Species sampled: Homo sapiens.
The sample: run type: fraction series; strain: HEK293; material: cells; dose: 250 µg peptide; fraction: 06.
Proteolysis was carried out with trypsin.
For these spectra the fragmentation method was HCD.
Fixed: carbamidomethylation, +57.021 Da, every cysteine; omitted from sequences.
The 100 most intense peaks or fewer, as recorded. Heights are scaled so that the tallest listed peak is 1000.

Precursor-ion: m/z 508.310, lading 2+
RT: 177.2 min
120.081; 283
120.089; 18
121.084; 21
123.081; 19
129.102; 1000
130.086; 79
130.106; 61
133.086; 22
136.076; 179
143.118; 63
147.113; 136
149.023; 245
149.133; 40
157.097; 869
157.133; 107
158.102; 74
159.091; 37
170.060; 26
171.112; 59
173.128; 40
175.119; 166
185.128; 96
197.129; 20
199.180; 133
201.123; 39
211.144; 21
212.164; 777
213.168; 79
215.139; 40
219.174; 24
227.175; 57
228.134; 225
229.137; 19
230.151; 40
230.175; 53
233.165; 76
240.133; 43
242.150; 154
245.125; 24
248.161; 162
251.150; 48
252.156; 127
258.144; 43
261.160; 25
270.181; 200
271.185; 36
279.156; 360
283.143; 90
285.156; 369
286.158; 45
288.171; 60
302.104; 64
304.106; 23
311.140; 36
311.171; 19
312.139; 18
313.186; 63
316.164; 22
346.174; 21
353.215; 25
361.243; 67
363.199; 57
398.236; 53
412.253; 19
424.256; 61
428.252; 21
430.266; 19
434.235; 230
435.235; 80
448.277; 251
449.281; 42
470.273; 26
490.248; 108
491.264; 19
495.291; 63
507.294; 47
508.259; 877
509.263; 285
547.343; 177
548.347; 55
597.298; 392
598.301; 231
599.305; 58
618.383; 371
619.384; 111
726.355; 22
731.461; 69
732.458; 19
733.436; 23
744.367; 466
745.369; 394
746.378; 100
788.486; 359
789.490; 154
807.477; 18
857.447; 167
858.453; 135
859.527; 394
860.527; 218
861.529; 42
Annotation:
- y(1) +K, 147.113
- y(2) +T, 248.161
- y(3) +L, 361.243
- y(4) +S, 448.277
- y(5) +V, 547.343
- y(6) +A, 618.383
- y(7) +L, 731.461
- y(8) +G, 788.486
- y(9) +A, 859.527
- y(9)^2, 430.266
- b(1) +(+43.01)-I, 157.097
- b(2) +A, 228.134
- b(3) +G, 285.156
- b(4) +L, 398.236
- y(1)-NH3, 130.086
- y(2)-H2O, 230.151
- a(1), 129.102
- int(GL-CO), 143.118
- int(LA-CO), 157.133
- int(GL), 171.112
- int(SL-CO), 173.128
- int(LA), 185.128
- int(LT-H2O), 197.129
- int(SL), 201.123
- int(LT), 215.139
- int(AVS-H2O), 240.133
- int(AGL), 242.150
- int(AVS), 258.144
- int(AGLA), 313.186
- a(1) M+1, 130.106
- b(1) M+1, 158.102
- b(2) M+1, 229.137
- b(3) M+1, 286.158
- y(4) M+1, 449.281
- y(5) M+1, 548.347
- y(6) M+1, 619.384
- y(7) M+1, 732.458
- y(8) M+1, 789.490
- y(9) M+1, 860.527
- y(9) M+2, 861.529
Sequence: (+43.01)-IAGLAVSLTK (near certain, 99%)
Monoisotopic mass: 1014.6073 Da
Explained intensity: 46%
Bonds covered: 9 of 9
Residues whose order the peaks leave open: none